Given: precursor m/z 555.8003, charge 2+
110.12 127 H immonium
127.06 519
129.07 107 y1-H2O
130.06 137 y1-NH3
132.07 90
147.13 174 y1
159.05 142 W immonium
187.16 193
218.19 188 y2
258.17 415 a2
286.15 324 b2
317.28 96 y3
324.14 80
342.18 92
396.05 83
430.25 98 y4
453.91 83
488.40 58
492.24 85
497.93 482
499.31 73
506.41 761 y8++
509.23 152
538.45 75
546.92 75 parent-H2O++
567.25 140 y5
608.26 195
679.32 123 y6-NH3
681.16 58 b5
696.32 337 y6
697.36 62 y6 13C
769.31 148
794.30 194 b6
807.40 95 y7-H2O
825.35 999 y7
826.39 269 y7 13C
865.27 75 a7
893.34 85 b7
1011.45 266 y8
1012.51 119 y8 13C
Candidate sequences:
- VWEEHLVAK, 99%
Modified residues: none; Molecular formula: C52H79N13O14; Precursor error: -0.8 ppm; Intensity explained: 69%; Bonds covered: 8 of 8; Source protein: Serine/threonine-protein kinase Nek1 (NEK1, Q96PY6); Location: 637-645; Taxon: Homo sapiens; Residues whose order the peaks leave open: none

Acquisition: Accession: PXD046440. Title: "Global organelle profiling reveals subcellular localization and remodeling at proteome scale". Species in the dataset: Homo sapiens and Human coronavirus OC43. Sample conditions: strain: HEK293; material: cells. Protein digestion was performed with trypsin. Instrument: Orbitrap Fusion Lumos, HCD. Fragments were measured at unit resolution, so match them within 0.5 m/z.